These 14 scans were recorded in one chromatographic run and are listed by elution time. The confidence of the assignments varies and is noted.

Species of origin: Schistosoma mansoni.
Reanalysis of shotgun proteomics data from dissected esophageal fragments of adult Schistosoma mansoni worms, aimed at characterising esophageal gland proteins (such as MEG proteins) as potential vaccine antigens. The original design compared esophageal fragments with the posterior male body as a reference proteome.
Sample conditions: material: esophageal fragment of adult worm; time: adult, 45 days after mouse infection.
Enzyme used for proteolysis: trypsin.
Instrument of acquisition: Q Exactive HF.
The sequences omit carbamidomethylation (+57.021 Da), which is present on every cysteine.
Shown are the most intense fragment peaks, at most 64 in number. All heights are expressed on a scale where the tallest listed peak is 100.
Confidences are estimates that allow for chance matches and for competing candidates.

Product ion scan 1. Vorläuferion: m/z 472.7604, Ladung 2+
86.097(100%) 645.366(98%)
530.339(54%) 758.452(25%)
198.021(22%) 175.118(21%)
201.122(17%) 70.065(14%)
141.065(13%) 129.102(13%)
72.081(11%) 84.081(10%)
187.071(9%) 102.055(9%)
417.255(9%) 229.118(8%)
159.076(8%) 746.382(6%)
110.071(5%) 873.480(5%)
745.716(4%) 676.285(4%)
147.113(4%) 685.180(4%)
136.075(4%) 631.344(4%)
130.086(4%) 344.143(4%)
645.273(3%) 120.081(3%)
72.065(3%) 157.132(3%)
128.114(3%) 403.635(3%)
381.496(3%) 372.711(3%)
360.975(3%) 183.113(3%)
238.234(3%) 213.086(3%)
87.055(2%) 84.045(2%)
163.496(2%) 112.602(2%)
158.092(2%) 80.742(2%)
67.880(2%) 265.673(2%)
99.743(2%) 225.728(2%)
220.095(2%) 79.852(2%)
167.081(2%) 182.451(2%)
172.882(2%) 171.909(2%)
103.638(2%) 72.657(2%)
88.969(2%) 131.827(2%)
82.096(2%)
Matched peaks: y(1) +R = 175.118; y(3) +NK = 417.255; y(4) +L = 530.339; y(4)++ = 265.673; y(5) +D = 645.366; y(6) +I = 758.452; y(7) +D = 873.480; b(2) +AD = 187.071; y(1)-NH3 = 158.092; a(2) = 159.076; int. DI-CO = 201.122; int. DI = 229.118; int. DID = 344.143; Imm-K-NH3 = 84.081; Imm-L/I = 86.097; Imm-N = 87.055
Best hit: ADIDLNKR (99%)
Modifications: none | Precursor error: -2.6 ppm | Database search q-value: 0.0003 | Protein: Small ribosomal subunit protein uS13 (G4VH28) | Protein positions: 48-55 | Residues whose order the peaks leave open: N6-K7

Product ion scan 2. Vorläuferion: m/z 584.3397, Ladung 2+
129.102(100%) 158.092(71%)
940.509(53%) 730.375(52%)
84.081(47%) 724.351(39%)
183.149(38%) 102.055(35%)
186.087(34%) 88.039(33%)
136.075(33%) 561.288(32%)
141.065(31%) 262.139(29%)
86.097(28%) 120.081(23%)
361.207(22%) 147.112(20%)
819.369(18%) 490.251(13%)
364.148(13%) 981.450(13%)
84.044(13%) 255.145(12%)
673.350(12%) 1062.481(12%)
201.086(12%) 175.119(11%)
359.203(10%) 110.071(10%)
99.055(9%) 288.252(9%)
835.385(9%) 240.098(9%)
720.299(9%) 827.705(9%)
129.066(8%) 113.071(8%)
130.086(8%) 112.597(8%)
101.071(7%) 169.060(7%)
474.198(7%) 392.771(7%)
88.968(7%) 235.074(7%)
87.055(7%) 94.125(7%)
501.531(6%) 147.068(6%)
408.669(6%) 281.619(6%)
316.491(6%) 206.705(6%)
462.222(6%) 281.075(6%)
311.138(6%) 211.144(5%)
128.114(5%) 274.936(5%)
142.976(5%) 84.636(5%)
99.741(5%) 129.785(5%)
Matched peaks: y(1) +K = 147.112; y(6) = 673.350; y(7) +G = 730.375; y(9) +PI = 940.509; y(1)-H2O = 129.102; y(1)-NH3 = 130.086; b(2)-NH3 = 211.144; Imm-Q-NH3 = 84.044; Imm-K-NH3 = 84.081; Imm-L/I = 86.097; Imm-D = 88.039; Imm-Q = 101.071
Best hit: KVPIGPVDQSK (90%)
Modifications: none | Precursor error: -0.9 ppm | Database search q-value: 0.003 | Protein: 26S proteasome non-ATPase regulatory subunit 7 (M67 family) (G4LX53) | Protein positions: 317-327 | Residues whose order the peaks leave open: K1-V2, P3-I4, P6-S10
Probable co-eluting peptide: NAEQYAEVDK (2+), giving b(2) = 186.087; y(2) = 262.139; y(3) = 361.207; y(4) = 490.251; y(5) = 561.288; y(6) = 724.351; y(8) = 981.450

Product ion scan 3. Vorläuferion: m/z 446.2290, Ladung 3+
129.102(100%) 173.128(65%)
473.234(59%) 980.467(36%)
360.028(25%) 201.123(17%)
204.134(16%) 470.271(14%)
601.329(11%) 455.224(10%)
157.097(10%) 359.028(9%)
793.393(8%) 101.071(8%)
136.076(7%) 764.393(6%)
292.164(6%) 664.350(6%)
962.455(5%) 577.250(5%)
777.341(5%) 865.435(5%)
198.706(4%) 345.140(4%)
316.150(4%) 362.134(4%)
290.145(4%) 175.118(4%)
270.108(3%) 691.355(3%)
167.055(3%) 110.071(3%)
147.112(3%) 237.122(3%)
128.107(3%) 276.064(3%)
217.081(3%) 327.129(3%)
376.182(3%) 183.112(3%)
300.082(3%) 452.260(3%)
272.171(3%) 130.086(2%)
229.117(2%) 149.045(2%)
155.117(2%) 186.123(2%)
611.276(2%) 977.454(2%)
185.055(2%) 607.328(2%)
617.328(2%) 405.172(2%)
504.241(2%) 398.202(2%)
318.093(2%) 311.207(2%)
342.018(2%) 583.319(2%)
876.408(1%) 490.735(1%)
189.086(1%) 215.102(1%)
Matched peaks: y(1) +K = 147.112; y(2) +G = 204.134; y(4) +GD = 376.182; y(5) +P = 473.234; y(5)++ = 237.122; y(6) +K = 601.329; y(7) +Y = 764.393; y(8) +T = 865.435; y(9) +D = 980.467; y(9)++ = 490.735; b(2) +GV = 157.097; y(1)-NH3 = 130.086; y(2)-H2O = 186.123; y(5)-H2O = 455.224; y(6)-H2O = 583.319; y(6)-H2O++ = 292.164; y(9)-H2O = 962.455; a(2) = 129.102; int. VT-CO = 173.128; int. VT-H2O = 183.112; int. DT-CO = 189.086; int. VT = 201.123; int. VD = 215.102; int. DT = 217.081; int. PGD = 270.108; int. PGDG = 327.129; int. KPGD = 398.202; Imm-Y = 136.076
Best hit: GVTVDTYKPGDGK (99%)
Modifications: none | Precursor error: -1.4 ppm | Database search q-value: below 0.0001 | Protein: peptidylprolyl isomerase (Q8MTB4) | Protein positions: 2-14 | Residues whose order the peaks leave open: G1-V2, T3-V4, G10-D11
Probable co-eluting peptide: IDSDLEGHPTPR (3+), giving y(1) = 175.118; b(2) = 229.117; y(2) = 272.171; b(3) = 316.150; y(4) = 470.271; y(5) = 607.328; y(6) = 664.350; y(7) = 793.393

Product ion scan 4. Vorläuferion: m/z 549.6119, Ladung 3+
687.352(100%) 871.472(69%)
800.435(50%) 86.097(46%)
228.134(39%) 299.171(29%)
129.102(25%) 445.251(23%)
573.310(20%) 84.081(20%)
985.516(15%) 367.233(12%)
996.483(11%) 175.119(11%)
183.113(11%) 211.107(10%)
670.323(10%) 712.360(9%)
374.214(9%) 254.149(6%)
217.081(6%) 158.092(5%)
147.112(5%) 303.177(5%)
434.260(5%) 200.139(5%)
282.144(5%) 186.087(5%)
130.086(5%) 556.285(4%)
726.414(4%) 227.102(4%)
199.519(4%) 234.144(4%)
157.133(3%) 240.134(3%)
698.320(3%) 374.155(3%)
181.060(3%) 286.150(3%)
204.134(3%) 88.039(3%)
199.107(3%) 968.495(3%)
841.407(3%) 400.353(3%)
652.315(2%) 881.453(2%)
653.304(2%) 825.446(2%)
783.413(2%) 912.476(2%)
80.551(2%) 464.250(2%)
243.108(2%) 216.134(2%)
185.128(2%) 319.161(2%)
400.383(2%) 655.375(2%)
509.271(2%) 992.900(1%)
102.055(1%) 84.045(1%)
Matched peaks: y(1) +K = 147.112; y(2) +S = 234.144; y(4) +LS = 434.260; y(10)++ = 573.310; y(1)-H2O = 129.102; y(1)-NH3 = 130.086; y(2)-H2O = 216.134; a(1) = 88.039; a(2) = 217.081; Imm-E-H2O = 84.045; Imm-K-NH3 = 84.081; Imm-L/I = 86.097; Imm-E = 102.055
Best hit: DEKEPLRETDLSSK (90%)
Modifications: none | Precursor error: -1.2 ppm | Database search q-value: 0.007 | Residues whose order the peaks leave open: D1-E4, P5-D10, L11-S12
Probable co-eluting peptide: LNALNQAAQR (2+), giving y(1) = 175.119; b(2) = 228.134; b(3) = 299.171; y(2) = 303.177; y(3) = 374.214; y(4) = 445.251; y(6) = 687.352; y(7) = 800.435; y(8) = 871.472; y(9) = 985.516

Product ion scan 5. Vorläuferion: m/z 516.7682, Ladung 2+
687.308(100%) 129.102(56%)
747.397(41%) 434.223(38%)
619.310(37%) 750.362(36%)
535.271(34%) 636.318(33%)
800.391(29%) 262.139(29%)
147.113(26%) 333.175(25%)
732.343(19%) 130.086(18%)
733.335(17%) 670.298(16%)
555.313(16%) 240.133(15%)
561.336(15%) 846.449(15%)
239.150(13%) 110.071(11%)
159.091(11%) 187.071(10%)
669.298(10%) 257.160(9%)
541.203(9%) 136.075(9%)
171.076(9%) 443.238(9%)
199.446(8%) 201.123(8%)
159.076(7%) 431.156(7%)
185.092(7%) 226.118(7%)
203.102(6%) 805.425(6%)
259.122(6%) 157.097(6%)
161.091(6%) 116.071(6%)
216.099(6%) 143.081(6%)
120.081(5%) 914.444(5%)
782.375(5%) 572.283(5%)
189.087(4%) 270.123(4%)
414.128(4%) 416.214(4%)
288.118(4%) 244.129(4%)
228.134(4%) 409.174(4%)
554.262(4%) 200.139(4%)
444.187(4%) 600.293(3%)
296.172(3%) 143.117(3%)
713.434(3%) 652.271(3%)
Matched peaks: y(5) = 561.336; y(7) +GE = 747.397; b(2) +GE = 187.071; y(2)-NH3 = 257.160; a(2) = 159.076
Best hit: GEVGESISVR (90%)
Modifications: none | Precursor error: -2.8 ppm | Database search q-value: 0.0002 | Residues whose order the peaks leave open: G1-E2, G4-E5, S6-R10
Probable co-eluting peptide: KQWEDLNTTTADK (3+), giving y(1) = 147.113; y(2) = 262.139; y(3) = 333.175; y(4) = 434.223; b(3) = 443.238; y(5) = 535.271; b(4) = 572.283; y(6) = 636.318; b(5) = 687.308; y(7) = 750.362; b(6) = 800.391

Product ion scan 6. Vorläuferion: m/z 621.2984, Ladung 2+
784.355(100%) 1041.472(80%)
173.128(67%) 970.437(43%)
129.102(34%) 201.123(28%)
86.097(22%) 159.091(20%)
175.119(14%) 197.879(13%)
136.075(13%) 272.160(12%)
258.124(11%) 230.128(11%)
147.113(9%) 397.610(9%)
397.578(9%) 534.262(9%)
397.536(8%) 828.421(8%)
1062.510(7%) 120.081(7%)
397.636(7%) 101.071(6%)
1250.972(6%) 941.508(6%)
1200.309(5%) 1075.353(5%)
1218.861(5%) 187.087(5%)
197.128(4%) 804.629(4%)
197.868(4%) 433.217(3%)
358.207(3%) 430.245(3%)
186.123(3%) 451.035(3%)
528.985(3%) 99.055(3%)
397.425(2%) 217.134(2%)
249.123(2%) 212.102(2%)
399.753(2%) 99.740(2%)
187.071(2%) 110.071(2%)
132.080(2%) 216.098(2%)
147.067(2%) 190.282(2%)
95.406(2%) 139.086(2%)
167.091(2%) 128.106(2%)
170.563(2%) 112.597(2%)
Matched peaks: y(1) +R = 175.119; y(4) +NSG = 433.217; y(5) +T = 534.262; y(7) +YS = 784.355; y(8) +W = 970.437; y(9) +A = 1041.472; b(2) +TV = 201.123; b(3) +A = 272.160; a(2) = 173.128; int. TN = 216.098; int. AW-CO = 230.128; int. AW = 258.124; Imm-Y = 136.075; Imm-W = 159.091
Best hit: TVAWYSTNSGR (99%)
Modifications: none | Precursor error: -1.1 ppm | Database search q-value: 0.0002 | Protein: Putative wd-repeat protein (A0A3Q0KGU6) | Protein positions: 138-148 | Residues whose order the peaks leave open: T1-V2, Y5-S6, N8-G10

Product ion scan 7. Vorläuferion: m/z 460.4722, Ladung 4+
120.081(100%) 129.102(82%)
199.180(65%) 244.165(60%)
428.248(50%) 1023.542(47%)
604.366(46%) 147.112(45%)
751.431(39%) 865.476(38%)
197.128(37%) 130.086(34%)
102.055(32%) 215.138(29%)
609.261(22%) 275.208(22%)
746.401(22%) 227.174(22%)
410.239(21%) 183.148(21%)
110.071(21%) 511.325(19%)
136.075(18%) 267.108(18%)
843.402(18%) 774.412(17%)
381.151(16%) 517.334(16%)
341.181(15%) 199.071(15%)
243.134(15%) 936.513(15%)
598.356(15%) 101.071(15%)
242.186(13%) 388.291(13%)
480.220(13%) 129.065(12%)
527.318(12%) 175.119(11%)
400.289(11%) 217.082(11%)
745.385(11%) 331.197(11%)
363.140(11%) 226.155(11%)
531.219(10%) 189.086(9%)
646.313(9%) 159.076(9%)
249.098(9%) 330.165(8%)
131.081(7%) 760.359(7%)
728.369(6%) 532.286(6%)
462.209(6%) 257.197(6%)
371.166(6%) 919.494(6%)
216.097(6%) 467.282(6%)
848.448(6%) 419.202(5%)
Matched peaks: y(1) +K = 147.112; y(6) = 760.359; b(2) +EH = 267.108; b(3) +N = 381.151; b(4) +V = 480.220; b(5) +E = 609.261; y(1)-H2O = 129.102; y(1)-NH3 = 130.086; y(7)-CH4SO = 843.402; b(2)-H2O = 249.098; b(3)-H2O = 363.140; b(4)-H2O = 462.209; a(1) = 102.055; Imm-H = 110.071; Imm-Y = 136.075
Best hit: EHNVELPIM[Oxidation]YHPTDK (90%)
Modifications: oxidation on M9 | Precursor error: -3.9 ppm | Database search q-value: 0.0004 | Protein: Glutathione S-transferase 3, mitochondrial (A0A5K4FCX1) | Protein positions: 49-63 | Residues whose order the peaks leave open: E1-H2, L6-M9, Y10-D14

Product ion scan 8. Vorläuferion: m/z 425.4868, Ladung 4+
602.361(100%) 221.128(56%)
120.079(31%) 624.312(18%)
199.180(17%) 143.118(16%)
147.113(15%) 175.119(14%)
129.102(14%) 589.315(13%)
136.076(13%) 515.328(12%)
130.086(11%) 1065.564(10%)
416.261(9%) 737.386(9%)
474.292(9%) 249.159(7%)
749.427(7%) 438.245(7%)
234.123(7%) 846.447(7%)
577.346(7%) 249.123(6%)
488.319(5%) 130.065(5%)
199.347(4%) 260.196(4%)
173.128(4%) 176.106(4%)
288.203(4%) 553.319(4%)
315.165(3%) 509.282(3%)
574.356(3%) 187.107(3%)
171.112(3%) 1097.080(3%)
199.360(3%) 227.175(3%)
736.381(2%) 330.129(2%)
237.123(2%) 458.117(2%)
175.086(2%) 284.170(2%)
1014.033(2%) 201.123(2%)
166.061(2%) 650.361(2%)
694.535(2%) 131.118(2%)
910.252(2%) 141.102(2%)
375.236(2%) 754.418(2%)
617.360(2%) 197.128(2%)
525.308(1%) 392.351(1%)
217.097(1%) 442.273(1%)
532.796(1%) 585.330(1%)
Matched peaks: y(1) +R = 175.119; y(3) +VT = 375.236; y(4) +L = 488.319; y(5) +E = 617.360; y(6) +H = 754.418; y(9) +PVD = 1065.564; y(6)-NH3 = 737.386; a(2) = 129.102
Best hit: VGLQVHPVDHELVTR (90%)
Modifications: none | Precursor error: -1.9 ppm | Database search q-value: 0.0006 | Residues whose order the peaks leave open: V1-H6, P7-D9, V13-T14
Probable co-eluting peptide: TFSVQLR (2+), giving b(2) = 249.123; y(2) = 288.203; y(3) = 416.261; y(4) = 515.328; y(5) = 602.361; y(6) = 749.427

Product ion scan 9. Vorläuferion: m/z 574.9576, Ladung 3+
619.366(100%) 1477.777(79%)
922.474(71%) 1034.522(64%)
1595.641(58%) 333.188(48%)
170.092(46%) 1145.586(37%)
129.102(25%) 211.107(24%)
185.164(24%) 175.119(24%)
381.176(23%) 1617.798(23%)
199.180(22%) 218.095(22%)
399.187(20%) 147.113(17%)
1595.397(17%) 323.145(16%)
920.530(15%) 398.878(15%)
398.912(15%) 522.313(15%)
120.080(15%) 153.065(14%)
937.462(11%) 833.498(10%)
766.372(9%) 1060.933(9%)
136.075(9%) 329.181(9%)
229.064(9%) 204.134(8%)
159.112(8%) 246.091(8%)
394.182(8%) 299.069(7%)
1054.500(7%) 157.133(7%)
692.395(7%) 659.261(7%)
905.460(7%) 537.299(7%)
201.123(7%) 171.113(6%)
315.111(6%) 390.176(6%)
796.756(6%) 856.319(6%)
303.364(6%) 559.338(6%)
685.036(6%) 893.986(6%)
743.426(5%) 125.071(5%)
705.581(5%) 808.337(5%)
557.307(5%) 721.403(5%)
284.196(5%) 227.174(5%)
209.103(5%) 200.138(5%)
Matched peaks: y(1) +R = 175.119; y(3) +TG = 333.188; y(13) = 1477.777; b(2) +NM = 246.091; b(2)-NH3 = 229.064; b(3)-H2O = 315.111; a(2) = 218.095; Imm-F = 120.080
Best hit: NMSVTRPFTLQDTGR (90%)
Modifications: none | Precursor error: -0.5 ppm | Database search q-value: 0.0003 | Protein: C2 domain-containing protein (A0A5K4F3F5) | Protein positions: 538-552 | Residues whose order the peaks leave open: N1-M2, S3-D12, T13-G14

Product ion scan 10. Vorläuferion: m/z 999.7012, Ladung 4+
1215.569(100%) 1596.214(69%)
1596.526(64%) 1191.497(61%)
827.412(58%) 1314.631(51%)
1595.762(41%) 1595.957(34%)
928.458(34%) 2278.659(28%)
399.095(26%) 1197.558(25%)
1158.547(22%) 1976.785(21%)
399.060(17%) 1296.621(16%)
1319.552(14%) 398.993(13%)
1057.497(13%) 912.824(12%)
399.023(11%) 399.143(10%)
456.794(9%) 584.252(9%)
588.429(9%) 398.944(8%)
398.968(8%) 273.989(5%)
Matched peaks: y(7) = 827.412; y(8) +T = 928.458; y(9) +E = 1057.497; y(10) +T = 1158.547; y(11) +G = 1215.569; y(12) +V = 1314.631; b(10) = 1191.497; b(11) +Q = 1319.552; y(11)-H2O = 1197.558; y(12)-H2O = 1296.621; int. PVEEE = 584.252
Best hit: FADDRNEVEDQPEHATAENEEGVVVGTETPVEEEPK (60%); else something unlisted (40%)

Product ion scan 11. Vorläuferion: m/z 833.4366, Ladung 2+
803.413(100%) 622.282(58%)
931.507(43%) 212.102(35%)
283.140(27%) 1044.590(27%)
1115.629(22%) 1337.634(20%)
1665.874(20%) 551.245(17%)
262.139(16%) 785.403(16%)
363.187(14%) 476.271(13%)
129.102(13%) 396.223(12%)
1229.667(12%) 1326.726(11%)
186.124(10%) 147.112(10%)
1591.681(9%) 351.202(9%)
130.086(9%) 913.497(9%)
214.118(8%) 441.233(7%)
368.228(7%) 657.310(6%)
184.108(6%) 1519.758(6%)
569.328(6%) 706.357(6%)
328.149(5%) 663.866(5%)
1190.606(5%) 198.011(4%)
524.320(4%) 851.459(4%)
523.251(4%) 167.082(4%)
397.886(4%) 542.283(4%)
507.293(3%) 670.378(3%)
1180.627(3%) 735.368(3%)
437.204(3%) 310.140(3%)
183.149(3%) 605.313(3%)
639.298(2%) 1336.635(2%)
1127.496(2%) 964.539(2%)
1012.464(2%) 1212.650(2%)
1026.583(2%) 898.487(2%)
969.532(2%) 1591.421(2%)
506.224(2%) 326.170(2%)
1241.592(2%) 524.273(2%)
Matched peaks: y(1) +K = 147.112; y(2) +D = 262.139; y(3) +T = 363.187; y(4) +L = 476.271; y(5) +E = 605.313; y(6) +T = 706.357; y(7) +P = 803.413; y(8) +K = 931.507; y(9) +L = 1044.590; y(10) +A = 1115.629; y(11) +N = 1229.667; y(12) +P = 1326.726; y(12)++ = 663.866; b(4) = 437.204; b(5) +N = 551.245; b(6) +A = 622.282; b(7) +L = 735.368; b(11) = 1190.606; b(14) +LTD = 1519.758; y(1)-H2O = 129.102; y(1)-NH3 = 130.086; y(7)-H2O = 785.403; y(8)-H2O = 913.497; y(9)-H2O = 1026.583; y(11)-NH3 = 1212.650; a(5) = 523.251; p = 1665.874; int. PN-CO = 184.108; int. PN = 212.102; int. PNA = 283.140; int. PTE-H2O = 310.140; int. DLP = 326.170; int. PTE = 328.149; int. LPNA = 396.223; int. PTEL = 441.233; int. PNALK = 524.320; int. PTELT = 542.283; int. PTELTD = 657.310
Best hit: [Gln->pyro-Glu]-QDLPNALKPTELTDK (99%)
Modifications: cyclisation to pyroglutamate on the N-terminus | Precursor error: -2.1 ppm | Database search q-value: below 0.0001 | Protein: ADP-ribosylation factor (A0A3Q0KE19) | Protein positions: 128-142 | Residues whose order the peaks leave open: Q1-L3

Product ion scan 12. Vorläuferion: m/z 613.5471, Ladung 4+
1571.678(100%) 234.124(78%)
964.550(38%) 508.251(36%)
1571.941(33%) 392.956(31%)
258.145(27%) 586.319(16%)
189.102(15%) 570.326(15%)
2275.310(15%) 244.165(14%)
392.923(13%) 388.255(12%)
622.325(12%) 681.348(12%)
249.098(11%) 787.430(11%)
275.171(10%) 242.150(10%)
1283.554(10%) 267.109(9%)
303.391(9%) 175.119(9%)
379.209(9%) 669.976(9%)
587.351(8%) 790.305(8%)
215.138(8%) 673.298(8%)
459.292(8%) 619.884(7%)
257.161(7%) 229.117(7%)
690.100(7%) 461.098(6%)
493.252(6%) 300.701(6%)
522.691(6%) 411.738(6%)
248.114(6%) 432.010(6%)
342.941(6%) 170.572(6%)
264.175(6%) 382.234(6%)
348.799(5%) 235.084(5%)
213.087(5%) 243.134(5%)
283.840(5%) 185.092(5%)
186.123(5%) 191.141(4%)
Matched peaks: y(2) +QK = 275.171; y(3) +L = 388.255; y(4) +A = 459.292; y(5) +Q = 587.351; y(7) +AE = 787.430; b(2) +IQ = 242.150; b(3) +H = 379.209; b(4) +E = 508.251; y(2)-H2O = 257.161; y(2)-NH3 = 258.145; y(5)-NH3 = 570.326
Best hit: IQHEIEDAEERADQAEQALQK (90%)
Modifications: none | Precursor error: -3.3 ppm | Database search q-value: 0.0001 | Residues whose order the peaks leave open: I1-Q2, I5-Q14, A15-E16, Q20-K21

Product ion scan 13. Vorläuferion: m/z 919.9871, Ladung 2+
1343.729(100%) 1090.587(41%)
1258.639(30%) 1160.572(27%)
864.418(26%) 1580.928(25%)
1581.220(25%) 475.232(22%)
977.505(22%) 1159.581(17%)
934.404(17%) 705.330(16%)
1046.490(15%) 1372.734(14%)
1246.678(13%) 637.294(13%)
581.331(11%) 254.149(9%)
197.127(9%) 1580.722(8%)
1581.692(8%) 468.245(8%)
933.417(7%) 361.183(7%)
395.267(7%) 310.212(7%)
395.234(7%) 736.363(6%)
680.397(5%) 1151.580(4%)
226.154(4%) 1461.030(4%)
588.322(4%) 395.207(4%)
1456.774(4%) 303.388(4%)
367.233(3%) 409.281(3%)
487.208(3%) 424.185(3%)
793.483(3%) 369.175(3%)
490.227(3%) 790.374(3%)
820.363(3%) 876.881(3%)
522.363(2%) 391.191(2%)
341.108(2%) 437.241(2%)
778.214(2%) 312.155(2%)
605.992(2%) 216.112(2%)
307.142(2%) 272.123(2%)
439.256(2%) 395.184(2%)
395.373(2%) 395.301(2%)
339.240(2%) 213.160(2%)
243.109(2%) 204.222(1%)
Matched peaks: y(3) +SER = 391.191; y(6) +GAW = 705.330; y(8) +NN = 933.417; y(9) +L = 1046.490; y(10) +L = 1159.581; y(11) +V = 1258.639; b(3) +VGD = 272.123; b(4) +P = 369.175; b(5) +V = 468.245; b(6) +I = 581.331; b(7) +V = 680.397; b(8) +L = 793.483
Best hit: VGDPVIVLLNNGAWSER (99%)
Modifications: none | Precursor error: -4.9 ppm | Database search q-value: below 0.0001 | Residues whose order the peaks leave open: V1-D3, G12-W14, S15-R17

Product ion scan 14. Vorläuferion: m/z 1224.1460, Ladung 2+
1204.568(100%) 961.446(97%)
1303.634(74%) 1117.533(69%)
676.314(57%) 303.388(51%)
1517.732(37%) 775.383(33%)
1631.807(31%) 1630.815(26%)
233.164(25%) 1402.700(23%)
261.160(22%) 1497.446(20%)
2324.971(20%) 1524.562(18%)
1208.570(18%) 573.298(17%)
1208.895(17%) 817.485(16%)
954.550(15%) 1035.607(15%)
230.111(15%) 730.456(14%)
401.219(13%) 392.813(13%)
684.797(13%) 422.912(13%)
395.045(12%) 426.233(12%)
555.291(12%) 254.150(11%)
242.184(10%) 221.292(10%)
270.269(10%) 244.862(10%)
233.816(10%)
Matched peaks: y(6) = 676.314; y(7) +V = 775.383; y(9) +GE = 961.446; y(11) +GV = 1117.533; y(12) +S = 1204.568; y(13) +V = 1303.634; y(14) +V = 1402.700; y(15) +D = 1517.732; y(16) +L = 1630.815; b(2) +LF = 261.160; b(8) = 817.485; a(2) = 233.164; int. SAA = 230.111; y(16) M+1 = 1631.807
Best hit: LFLSAATLLDVVSGVGEVGDDIEK (90%)
Modifications: none | Precursor error: -2.8 ppm | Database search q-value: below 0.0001 | Protein: Vta1 domain-containing protein (G4VTT5) | Protein positions: 113-136 | Residues whose order the peaks leave open: L1-F2, L3-L8, G14-V15, G16-E17, G19-K24